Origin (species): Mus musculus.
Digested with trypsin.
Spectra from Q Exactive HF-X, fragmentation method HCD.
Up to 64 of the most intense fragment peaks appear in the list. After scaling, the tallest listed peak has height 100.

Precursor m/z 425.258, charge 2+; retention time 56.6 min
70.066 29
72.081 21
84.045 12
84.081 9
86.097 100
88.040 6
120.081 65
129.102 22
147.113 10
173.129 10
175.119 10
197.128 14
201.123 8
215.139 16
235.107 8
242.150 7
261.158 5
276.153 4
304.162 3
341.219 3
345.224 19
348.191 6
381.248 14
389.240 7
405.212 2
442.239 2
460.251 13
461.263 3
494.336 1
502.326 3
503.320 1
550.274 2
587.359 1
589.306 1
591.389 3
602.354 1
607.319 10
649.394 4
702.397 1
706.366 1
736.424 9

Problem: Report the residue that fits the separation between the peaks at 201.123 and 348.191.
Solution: The residue matching the gap of 147.068 is phenylalanine (F), residue mass 147.068.

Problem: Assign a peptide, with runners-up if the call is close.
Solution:
* ISFILEK	high

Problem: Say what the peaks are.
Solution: immonium E-H2O (84.05) | immonium K-NH3 (84.08) | immonium L/I (86.10) | immonium F (120.08) | y1-H2O (129.10) | y1 (147.11) | a2 (173.13) | b2 (201.12) | int SF (235.11) | int FI (261.16) | y2 (276.15) | b3 (348.19) | y3 (389.24) | y4 (502.33) | y5 (649.39) | y6 (736.42)

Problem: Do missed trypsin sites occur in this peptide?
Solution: No, none.

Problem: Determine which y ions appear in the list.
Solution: y1, y2, y3, y4, y5 and y6.